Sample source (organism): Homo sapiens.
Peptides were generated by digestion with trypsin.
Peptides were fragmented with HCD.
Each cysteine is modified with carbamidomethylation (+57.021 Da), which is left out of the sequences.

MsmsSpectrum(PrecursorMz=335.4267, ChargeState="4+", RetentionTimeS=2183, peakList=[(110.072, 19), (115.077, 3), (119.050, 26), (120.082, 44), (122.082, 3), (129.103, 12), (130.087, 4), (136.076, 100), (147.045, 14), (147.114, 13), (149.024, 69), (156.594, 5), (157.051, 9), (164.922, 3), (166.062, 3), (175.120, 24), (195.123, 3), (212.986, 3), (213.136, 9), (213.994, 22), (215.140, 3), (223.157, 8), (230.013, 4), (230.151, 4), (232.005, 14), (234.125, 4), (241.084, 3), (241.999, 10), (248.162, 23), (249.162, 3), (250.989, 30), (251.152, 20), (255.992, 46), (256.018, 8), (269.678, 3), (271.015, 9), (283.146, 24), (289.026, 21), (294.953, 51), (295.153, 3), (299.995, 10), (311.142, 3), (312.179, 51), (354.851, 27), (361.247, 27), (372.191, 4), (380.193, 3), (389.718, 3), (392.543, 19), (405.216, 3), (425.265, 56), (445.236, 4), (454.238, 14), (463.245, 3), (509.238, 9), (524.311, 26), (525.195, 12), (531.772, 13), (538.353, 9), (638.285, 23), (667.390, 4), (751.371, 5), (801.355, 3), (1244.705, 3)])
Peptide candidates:
1. YLHEQ[+0.9840]EILHR, 99%
Modified residues: deamidation on Q5; Calculated mass: 1337.6728 Da; Error: +3.6 ppm; Matched intensity: 39%; Bonds covered: 8 of 9; Source protein: Serine/threonine-protein kinase PLK2 (PLK2, Q9NYY3); Measured neutral mass: 1337.678 Da
Ions assigned: immonium H 110.072, immonium Y 136.076, y2++ 156.594, y1 175.120, y3++ 213.136, a2 249.162, y4++ 269.678, y2-NH3 295.153, y2 312.179, y8+++ 354.851, int LHE 380.193, y6-H2O++ 389.718, y9+++ 392.543, y3 425.265, y7-H2O++ 454.238, y7++ 463.245, int LHEQ[+0.9840] 509.238, int HEQ[+0.9840]E 525.195, y8++ 531.772, y4 538.353, y5 667.390, b6 801.355